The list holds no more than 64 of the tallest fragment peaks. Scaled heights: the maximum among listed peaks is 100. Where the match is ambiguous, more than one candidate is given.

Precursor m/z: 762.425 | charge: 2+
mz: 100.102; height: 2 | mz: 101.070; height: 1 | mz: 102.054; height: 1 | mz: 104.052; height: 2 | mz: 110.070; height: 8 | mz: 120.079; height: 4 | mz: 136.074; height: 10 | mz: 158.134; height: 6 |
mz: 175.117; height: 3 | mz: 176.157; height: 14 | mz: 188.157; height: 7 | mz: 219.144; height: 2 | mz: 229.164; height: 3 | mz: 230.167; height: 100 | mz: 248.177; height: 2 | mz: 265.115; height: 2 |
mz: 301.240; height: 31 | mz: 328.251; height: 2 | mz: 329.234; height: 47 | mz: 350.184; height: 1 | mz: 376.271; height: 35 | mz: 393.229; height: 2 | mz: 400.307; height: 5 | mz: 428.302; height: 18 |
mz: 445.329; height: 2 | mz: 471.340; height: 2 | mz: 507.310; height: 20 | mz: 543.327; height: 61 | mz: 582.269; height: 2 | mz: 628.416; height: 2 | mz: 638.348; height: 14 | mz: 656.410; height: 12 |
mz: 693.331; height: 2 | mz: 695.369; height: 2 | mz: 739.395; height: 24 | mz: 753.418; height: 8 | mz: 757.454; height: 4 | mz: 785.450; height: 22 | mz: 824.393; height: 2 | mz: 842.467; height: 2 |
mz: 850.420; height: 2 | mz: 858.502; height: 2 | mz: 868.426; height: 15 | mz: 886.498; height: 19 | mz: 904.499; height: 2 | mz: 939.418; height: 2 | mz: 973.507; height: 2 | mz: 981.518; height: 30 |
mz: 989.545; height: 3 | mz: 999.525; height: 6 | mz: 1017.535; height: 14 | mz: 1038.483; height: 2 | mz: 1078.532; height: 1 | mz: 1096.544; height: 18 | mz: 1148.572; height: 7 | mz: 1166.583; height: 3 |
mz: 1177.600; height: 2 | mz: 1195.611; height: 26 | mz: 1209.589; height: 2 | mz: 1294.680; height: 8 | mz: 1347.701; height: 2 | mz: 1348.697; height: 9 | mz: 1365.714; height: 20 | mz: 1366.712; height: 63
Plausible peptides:
1) [+229.1629]-VVDLETMMK[+229.1629] (0.99)
Chemical formula: C61[13C]8H120N12[15N]2O19S2
Calculated mass: 1522.8505 Da
Explained intensity: 71%
Bond coverage: 8 of 8
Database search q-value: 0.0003
Source protein: Phospholipase B-like (NEMVEDRAFT_v1g167825, A7S8R6)
Location: 397-405
Species: Nematostella vectensis
Order taken from the database: none
Peak annotations:
mz: 100.102; height: 2; label: unknown | mz: 101.070; height: 1; label: unknown | mz: 102.054; height: 1; label: E immonium | mz: 104.052; height: 2; label: M immonium | mz: 110.070; height: 8; label: unknown | mz: 120.079; height: 4; label: unknown | mz: 136.074; height: 10; label: unknown | mz: 158.134; height: 6; label: unknown |
mz: 175.117; height: 3; label: unknown | mz: 176.157; height: 14; label: unknown | mz: 188.157; height: 7; label: unknown | mz: 219.144; height: 2; label: unknown | mz: 229.164; height: 3; label: unknown | mz: 230.167; height: 100; label: intact tag | mz: 248.177; height: 2; label: unknown | mz: 265.115; height: 2; label: unknown |
mz: 301.240; height: 31; label: a1 | mz: 328.251; height: 2; label: unknown | mz: 329.234; height: 47; label: b1 | mz: 350.184; height: 1; label: unknown | mz: 376.271; height: 35; label: y1 | mz: 393.229; height: 2; label: unknown | mz: 400.307; height: 5; label: a2 | mz: 428.302; height: 18; label: b2 |
mz: 445.329; height: 2; label: unknown | mz: 471.340; height: 2; label: unknown | mz: 507.310; height: 20; label: y2 | mz: 543.327; height: 61; label: b3 | mz: 582.269; height: 2; label: unknown | mz: 628.416; height: 2; label: a4 | mz: 638.348; height: 14; label: y3 | mz: 656.410; height: 12; label: b4 |
mz: 693.331; height: 2; label: unknown | mz: 695.369; height: 2; label: unknown | mz: 739.395; height: 24; label: y4 | mz: 753.418; height: 8; label: precursor-H2O++ | mz: 757.454; height: 4; label: a5 | mz: 785.450; height: 22; label: b5 | mz: 824.393; height: 2; label: unknown | mz: 842.467; height: 2; label: unknown |
mz: 850.420; height: 2; label: y5-H2O | mz: 858.502; height: 2; label: a6 | mz: 868.426; height: 15; label: unknown | mz: 886.498; height: 19; label: b6 | mz: 904.499; height: 2; label: unknown | mz: 939.418; height: 2; label: unknown | mz: 973.507; height: 2; label: unknown | mz: 981.518; height: 30; label: y6 |
mz: 989.545; height: 3; label: a7 | mz: 999.525; height: 6; label: b7-H2O | mz: 1017.535; height: 14; label: b7 | mz: 1038.483; height: 2; label: unknown | mz: 1078.532; height: 1; label: y7-H2O | mz: 1096.544; height: 18; label: y7 | mz: 1148.572; height: 7; label: b8 | mz: 1166.583; height: 3; label: unknown |
mz: 1177.600; height: 2; label: y8-H2O | mz: 1195.611; height: 26; label: y8 | mz: 1209.589; height: 2; label: unknown | mz: 1294.680; height: 8; label: unknown | mz: 1347.701; height: 2; label: unknown | mz: 1348.697; height: 9; label: unknown | mz: 1365.714; height: 20; label: unknown | mz: 1366.712; height: 63; label: unknown

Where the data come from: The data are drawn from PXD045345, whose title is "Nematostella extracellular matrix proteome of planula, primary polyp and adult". Species of origin: Nematostella vectensis. The sample: material: decellularized mesoglea (extracellular matrix). Cleavage enzyme: trypsin. Spectra were acquired on Q Exactive.